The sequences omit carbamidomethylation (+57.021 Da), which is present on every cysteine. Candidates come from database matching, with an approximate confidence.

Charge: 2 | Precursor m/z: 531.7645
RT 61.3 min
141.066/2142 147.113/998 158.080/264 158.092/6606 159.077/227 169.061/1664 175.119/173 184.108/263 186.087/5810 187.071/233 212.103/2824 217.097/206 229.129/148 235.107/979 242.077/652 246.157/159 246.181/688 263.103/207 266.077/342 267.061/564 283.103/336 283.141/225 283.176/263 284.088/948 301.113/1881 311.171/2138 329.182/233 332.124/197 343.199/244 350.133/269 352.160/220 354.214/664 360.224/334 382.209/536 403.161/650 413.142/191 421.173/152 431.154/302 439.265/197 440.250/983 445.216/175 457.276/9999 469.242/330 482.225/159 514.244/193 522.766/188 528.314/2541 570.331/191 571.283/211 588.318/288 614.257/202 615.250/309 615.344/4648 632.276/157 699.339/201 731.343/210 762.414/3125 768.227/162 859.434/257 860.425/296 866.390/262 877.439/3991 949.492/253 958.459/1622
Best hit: NADFSAPNVK
Confidence: secure
Elemental formula: C46H71N13O16
Precursor mass error: +0.3 ppm
Matched intensity: 85%
Observed mass: 1061.514 Da
Residues the ladder does not order: N1-A2
Explained peaks: internal SA-H2O = 141.066; y1 = 147.113; a2 = 158.092; internal SA = 159.077; b2-NH3 = 169.061; internal PN-CO = 184.108; b2 = 186.087; internal AD = 187.071; internal PN = 212.103; internal FS-H2O = 217.097; internal FS = 235.107; y2 = 246.181; internal DF = 263.103; b3-H2O = 283.103; internal APN = 283.141; b3-NH3 = 284.088; b3 = 301.113; internal PNV = 311.171; internal DFS-H2O = 332.124; y3-NH3 = 343.199; internal DFS = 350.133; y3 = 360.224; internal APNV = 382.209; internal ADFS = 421.173; b4-NH3 = 431.154; y4-H2O = 439.265; y4-NH3 = 440.250; y4 = 457.276; y5 = 528.314; y6 = 615.344; y7 = 762.414; y8-H2O = 859.434; y8 = 877.439

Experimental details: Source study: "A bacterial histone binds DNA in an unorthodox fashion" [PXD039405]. Peptides were produced with trypsin as the protease. Fragmented using HCD.